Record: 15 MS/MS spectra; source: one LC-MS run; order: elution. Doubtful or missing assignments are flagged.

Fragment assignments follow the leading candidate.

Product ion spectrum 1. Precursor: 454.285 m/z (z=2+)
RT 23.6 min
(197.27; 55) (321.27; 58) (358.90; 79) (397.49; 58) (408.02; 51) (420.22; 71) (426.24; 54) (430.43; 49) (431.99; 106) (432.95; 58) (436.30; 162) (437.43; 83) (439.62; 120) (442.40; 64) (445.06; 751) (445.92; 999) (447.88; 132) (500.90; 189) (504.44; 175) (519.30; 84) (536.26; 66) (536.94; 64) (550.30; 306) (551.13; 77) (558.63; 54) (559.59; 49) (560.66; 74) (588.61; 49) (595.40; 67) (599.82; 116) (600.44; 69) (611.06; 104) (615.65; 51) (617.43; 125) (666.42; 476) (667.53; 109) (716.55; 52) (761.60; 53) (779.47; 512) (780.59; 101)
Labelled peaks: 321.27 = y3, 420.22 = y4, 519.30 = y5, 666.42 = y6, 779.47 = y7, 445.06 = precursor-H2O++, 667.53 = y6 iso1, 780.59 = y7 iso1
Top candidate: KLFVVSSK
Est. probability: 95%
Monoisotopic mass: 906.5539 Da | Explained intensity: 36% | From protein: HAD family hydrolase (NWMN_0535, A0A0H3K784) | Protein's organism: Staphylococcus aureus

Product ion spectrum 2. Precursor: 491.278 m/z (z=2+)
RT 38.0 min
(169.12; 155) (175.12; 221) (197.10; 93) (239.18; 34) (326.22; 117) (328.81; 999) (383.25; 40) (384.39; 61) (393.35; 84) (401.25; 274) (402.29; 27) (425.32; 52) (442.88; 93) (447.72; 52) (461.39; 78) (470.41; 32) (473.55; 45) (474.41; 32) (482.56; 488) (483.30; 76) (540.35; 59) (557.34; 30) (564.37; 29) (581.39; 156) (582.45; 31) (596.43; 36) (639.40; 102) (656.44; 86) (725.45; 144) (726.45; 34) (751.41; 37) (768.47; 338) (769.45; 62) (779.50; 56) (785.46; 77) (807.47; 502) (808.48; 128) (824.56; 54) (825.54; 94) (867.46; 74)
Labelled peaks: none
Top candidate: unassigned

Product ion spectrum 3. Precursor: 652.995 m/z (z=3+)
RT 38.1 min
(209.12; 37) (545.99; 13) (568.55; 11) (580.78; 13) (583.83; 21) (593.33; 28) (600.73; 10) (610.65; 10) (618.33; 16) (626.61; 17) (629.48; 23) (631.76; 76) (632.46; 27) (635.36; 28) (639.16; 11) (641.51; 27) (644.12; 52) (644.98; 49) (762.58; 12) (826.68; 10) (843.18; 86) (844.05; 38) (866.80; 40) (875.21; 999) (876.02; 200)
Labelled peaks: none
Top candidate: no reliable match

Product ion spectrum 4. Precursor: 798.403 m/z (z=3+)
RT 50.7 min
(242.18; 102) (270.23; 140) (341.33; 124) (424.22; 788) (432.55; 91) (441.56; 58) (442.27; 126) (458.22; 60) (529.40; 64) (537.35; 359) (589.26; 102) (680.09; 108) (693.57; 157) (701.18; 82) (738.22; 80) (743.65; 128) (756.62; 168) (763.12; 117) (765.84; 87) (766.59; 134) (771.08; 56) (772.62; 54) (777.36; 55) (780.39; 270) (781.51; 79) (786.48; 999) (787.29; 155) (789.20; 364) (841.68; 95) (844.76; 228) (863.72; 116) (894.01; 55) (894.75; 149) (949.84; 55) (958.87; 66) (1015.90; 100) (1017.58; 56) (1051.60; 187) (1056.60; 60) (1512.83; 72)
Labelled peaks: none
Top candidate: no reliable match

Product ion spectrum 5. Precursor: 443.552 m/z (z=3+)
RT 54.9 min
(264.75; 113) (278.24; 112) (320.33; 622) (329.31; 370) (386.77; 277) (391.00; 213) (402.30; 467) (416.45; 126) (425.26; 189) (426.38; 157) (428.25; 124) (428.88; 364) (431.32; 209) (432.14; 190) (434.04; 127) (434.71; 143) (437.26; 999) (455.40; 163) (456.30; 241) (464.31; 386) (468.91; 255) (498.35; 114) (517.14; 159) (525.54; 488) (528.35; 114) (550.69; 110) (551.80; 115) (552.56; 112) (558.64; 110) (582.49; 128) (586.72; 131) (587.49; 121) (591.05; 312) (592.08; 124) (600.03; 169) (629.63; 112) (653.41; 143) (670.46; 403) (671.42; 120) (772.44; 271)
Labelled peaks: none
Top candidate: no reliable match

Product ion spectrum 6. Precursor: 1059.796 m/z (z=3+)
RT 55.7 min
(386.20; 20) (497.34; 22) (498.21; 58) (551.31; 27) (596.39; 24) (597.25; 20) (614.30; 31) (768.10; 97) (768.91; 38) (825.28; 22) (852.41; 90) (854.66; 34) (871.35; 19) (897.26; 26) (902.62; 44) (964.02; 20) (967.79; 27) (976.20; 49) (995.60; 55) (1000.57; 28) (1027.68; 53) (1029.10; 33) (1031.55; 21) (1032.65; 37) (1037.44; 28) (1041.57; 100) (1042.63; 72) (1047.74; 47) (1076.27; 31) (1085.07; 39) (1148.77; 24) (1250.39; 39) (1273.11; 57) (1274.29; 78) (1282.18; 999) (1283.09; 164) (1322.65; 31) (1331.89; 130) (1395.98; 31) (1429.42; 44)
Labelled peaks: none
Top candidate: no confident match

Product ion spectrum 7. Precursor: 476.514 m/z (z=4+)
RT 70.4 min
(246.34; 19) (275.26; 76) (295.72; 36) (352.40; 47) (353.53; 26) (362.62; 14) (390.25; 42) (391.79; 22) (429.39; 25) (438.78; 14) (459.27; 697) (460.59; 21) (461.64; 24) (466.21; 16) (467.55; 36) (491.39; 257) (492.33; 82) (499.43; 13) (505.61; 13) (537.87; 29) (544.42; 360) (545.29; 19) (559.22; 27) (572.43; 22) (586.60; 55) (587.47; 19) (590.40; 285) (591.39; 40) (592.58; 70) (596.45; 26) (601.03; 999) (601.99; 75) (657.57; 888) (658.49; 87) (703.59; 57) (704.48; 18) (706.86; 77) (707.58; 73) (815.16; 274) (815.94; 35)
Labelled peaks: 590.40 = y6, 295.72 = y6++, 703.59 = y7, 352.40 = y7++, 559.22 = b6, 601.03 = b13++, 657.57 = b14++, 572.43 = y6-H2O, 591.39 = y6 iso1, 704.48 = y7 iso1
Top candidate: TASNANLGMAIGVLTGIATK
Est. probability: 60%

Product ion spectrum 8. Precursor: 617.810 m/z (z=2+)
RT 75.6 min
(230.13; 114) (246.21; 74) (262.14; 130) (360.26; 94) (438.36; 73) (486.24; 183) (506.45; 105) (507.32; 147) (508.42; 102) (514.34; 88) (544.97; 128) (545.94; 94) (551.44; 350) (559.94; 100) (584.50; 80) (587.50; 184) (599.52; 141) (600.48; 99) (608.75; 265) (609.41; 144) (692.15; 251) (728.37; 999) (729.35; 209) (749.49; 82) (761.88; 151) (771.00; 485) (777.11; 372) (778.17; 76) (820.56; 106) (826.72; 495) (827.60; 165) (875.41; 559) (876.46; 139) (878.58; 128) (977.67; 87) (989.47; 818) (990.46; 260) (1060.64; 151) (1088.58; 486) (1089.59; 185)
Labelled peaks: 246.21 = y2, 360.26 = y3, 507.32 = y4, 749.49 = y7, 878.58 = y8, 486.24 = b4, 728.37 = b7, 875.41 = b8, 438.36 = b8++, 989.47 = b9, 1088.58 = b10, 551.44 = y10-H2O++, 608.75 = precursor-H2O++, 729.35 = b7 iso1, 876.46 = b8 iso1, 990.46 = b9 iso1, 1089.59 = b10 iso1
Top candidate: DQLENAGFNVK
Est. probability: 80%

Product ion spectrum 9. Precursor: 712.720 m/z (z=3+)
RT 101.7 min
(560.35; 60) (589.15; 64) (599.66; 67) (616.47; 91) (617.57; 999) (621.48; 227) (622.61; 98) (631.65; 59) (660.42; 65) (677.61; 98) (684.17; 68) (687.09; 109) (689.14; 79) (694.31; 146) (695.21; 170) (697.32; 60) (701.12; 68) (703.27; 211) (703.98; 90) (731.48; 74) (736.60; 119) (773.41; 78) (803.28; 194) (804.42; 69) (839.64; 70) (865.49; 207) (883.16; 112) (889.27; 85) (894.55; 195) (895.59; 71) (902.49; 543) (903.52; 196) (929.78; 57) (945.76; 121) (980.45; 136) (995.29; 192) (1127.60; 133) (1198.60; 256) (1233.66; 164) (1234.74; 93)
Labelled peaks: 616.47 = y6, 894.55 = y8, 1233.66 = y11, 617.57 = y11++, 803.28 = b6, 902.49 = b7, 621.48 = b10++, 703.27 = b11++, 839.64 = b14++, 889.27 = b15++, 945.76 = b16++, 995.29 = b17++, 804.42 = b6 iso1, 895.59 = y8 iso1, 903.52 = b7 iso1, 1234.74 = y11 iso1
Top candidate: RLFEQEVPEIYDGTVIVK isolated at M+1
Est. probability: 90%
Monoisotopic mass: 2134.1310 Da | Explained intensity: 59%

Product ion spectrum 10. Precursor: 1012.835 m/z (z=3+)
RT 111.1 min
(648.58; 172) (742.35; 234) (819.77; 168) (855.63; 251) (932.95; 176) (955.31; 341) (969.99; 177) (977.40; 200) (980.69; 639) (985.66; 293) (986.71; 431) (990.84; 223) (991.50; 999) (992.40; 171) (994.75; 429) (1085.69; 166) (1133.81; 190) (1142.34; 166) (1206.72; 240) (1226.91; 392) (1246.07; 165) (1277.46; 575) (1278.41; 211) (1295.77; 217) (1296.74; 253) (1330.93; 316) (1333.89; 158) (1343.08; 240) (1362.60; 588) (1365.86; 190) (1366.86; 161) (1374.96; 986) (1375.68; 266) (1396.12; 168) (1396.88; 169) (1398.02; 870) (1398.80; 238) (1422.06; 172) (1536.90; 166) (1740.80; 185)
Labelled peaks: none
Top candidate: unidentified

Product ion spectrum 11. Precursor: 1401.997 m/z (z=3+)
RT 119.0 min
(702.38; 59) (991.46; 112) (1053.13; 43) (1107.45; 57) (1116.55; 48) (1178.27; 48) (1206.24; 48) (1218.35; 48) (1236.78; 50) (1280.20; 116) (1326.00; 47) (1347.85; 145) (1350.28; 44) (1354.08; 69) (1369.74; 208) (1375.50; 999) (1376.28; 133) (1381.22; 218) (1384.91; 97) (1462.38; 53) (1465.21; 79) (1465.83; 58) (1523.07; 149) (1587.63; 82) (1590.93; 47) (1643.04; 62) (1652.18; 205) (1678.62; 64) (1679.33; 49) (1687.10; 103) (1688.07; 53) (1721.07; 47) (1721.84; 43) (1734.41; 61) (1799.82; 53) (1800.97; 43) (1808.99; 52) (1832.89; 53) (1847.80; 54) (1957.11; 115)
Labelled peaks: 991.46 = y9, 1590.93 = y14, 1832.89 = y16, 1116.55 = y20++, 1280.20 = y23++, 1465.21 = y26++, 1687.10 = y30++, 1347.85 = y12 or b36-NH3+++
Top candidate: QM(+15.99)QGEEIAEEDLQKAQEQAQAIEKDENISALMNAEQK
Est. probability: 90%
Monoisotopic mass: 4202.9584 Da | Explained intensity: 17% | From protein: UPF0342 protein NWMN_1737 (NWMN_1737, A6QI27) | Protein's organism: Staphylococcus aureus

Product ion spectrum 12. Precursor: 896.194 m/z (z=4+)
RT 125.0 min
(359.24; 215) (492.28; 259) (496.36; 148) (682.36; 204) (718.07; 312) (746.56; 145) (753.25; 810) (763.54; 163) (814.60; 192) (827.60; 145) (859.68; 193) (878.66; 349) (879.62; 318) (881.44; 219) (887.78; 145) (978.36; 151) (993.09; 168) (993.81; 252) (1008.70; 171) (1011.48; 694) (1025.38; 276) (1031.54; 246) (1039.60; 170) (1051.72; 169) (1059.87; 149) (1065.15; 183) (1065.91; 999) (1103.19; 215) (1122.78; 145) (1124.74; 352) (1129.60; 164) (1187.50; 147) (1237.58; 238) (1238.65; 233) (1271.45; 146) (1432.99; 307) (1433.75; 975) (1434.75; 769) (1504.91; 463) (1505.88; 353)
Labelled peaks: none
Top candidate: no confident match

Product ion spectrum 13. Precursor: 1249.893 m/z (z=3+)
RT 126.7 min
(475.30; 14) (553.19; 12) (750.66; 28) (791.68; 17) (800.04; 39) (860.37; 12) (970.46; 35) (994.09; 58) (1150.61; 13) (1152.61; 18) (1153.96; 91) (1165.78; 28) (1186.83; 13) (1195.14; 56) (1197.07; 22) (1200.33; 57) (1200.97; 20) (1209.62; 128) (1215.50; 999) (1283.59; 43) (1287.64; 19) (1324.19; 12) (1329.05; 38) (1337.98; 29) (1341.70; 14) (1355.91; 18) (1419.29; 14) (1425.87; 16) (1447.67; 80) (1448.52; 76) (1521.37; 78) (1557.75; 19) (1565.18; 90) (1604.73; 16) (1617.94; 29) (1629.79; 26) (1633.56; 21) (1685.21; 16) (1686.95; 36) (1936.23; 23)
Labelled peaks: none
Top candidate: unidentified

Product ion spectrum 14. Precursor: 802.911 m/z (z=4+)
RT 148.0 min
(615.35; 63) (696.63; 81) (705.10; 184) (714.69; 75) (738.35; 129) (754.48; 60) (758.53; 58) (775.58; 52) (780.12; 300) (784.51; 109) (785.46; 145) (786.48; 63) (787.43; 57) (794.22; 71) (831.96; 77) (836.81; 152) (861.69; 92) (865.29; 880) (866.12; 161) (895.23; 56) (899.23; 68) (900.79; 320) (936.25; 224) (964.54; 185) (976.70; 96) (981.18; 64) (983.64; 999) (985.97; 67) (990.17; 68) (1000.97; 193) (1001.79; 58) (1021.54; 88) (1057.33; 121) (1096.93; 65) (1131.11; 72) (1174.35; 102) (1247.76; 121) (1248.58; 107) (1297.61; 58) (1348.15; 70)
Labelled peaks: none
Top candidate: no reliable match

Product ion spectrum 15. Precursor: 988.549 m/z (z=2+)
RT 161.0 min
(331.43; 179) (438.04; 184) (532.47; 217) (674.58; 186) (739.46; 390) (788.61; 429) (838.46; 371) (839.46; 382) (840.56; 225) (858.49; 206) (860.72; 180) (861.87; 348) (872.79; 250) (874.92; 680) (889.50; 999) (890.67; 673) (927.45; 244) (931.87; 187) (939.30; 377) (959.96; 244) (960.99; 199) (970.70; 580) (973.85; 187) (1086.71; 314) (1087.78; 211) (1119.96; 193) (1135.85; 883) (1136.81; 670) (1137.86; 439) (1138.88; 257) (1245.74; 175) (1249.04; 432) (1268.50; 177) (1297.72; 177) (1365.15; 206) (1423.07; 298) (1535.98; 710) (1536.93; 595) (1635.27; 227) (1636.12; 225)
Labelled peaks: none
Top candidate: no reliable match

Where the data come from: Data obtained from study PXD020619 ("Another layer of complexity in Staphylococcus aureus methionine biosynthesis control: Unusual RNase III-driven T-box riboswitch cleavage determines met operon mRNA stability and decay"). Sample origin: Staphylococcus aureus subsp. aureus str. Newman. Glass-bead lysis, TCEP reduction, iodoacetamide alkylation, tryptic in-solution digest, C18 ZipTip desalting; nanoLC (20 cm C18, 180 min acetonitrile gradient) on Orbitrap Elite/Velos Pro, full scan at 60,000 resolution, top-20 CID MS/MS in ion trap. Experimental condition: strain: Newman; material: cells; medium: chemically defined medium without methionine; treatment: methionine addition after methionine deprivation; dose: 10 mM methionine; time: 60 min after methionine addition; method: Orbitrap Elite, label-free. Digest: trypsin. The data were collected using CID fragmentation. MS2 resolution: low (0.5 m/z tolerance).